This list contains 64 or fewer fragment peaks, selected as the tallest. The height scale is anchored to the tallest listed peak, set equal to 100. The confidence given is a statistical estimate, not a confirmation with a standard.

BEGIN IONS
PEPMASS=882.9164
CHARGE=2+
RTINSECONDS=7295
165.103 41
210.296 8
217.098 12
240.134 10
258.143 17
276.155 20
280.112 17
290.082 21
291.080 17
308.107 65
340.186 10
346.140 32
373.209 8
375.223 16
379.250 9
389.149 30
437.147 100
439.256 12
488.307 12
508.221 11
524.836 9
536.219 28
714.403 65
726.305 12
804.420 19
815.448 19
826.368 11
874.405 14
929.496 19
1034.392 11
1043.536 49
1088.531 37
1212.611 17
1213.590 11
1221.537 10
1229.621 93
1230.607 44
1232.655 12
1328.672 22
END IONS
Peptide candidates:
1. FC[+57.0215]EVWNNTPELVEK, probability 99%
Theoretical neutral mass: 1763.8189 Da; Matched intensity: 67%; From protein: SCP2 domain-containing protein (aq_026, O66445); Precursor neutral mass: 1763.818 Da; Peptide ends: one end was not made by the enzyme; Order not fixed by the main ion series: F1-C2, P9-E10, E13-K14
Interpreted peaks:
- y2-H2O, 258.143
- y2, 276.155
- a2, 280.112
- int C[+57.0215]E, 290.082
- b2, 308.107
- int PEL, 340.186
- y3, 375.223
- int C[+57.0215]EV, 389.149
- b3, 437.147
- int PELV, 439.256
- y4, 488.307
- a4, 508.221
- b4, 536.219
- y6, 714.403
- y7, 815.448
- precursor-NH3 2+, 874.405
- y8, 929.496
- b8-NH3, 1034.392
- y9, 1043.536
- y10, 1229.621
- y11, 1328.672

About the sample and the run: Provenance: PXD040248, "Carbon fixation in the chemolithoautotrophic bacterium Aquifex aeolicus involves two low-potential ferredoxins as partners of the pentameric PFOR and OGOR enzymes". Taxonomy: Aquifex aeolicus. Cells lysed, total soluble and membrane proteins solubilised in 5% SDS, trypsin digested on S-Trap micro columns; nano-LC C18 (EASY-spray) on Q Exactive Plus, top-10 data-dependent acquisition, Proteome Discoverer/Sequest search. Sample details: strain: VF5; material: cells; medium: SME mineral medium with thiosulfate under H2/CO2; time: late exponential phase; extract: total protein extract (5% SDS), S-Trap digestion. The proteins underwent trypsin digestion. Precursor fragmentation: HCD.